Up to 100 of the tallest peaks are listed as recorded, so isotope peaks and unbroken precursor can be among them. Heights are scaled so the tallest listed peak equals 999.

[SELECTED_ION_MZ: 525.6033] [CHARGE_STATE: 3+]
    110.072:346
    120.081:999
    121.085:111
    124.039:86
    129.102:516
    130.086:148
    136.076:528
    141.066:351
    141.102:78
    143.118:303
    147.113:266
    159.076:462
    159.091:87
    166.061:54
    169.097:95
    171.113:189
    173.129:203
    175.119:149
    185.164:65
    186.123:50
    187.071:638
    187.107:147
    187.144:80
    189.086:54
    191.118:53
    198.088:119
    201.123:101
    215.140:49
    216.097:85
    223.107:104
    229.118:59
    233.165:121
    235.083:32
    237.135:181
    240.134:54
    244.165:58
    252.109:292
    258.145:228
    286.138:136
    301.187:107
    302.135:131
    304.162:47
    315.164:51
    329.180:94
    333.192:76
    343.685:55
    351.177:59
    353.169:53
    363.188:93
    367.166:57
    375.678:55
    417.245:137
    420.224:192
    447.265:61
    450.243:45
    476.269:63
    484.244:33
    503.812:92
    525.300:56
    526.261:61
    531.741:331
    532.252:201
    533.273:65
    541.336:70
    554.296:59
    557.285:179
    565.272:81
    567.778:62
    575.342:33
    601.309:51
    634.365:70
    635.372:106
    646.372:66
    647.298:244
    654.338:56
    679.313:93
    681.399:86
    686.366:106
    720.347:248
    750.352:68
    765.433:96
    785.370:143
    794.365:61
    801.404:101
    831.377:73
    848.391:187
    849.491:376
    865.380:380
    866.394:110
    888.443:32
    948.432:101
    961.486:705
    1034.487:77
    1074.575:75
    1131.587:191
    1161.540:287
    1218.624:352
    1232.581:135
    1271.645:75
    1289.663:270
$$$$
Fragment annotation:
- y1, 147.113
- y2, 333.192
- y3, 420.224
- y4, 557.285
- y5, 720.347
- y7, 961.486
- y8, 1074.575
- y9, 1131.587
- y10, 1218.624
- y11, 1289.663
- b2, 187.071
- b3, 286.138
- y1-H2O, 129.102
- y1-NH3, 130.086
- y6-NH3, 831.377
- y10-NH3++, 601.309
- y11-H2O, 1271.645
- a2, 159.076
- a3, 258.145
- int. ASG-H2O, 198.088
- int. ASG, 216.097
- int. VASG, 315.164
- int. ASGI, 329.180
- imm. H, 110.072
- imm. Y, 136.076
- imm. W, 159.091
Sequence: GEVASGILQYHSWK, probability 99%
Elemental formula: C72H107N19O21
Precursor error: -0.5 ppm
Measured neutral mass: 1573.788 Da

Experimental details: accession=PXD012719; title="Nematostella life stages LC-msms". Sample organism: Nematostella vectensis. Peptides were produced with trypsin as the protease. Instrument used: Q Exactive. These are deconvoluted peaks, so an ion of higher charge, the precursor included, can appear at its 1+ m/z.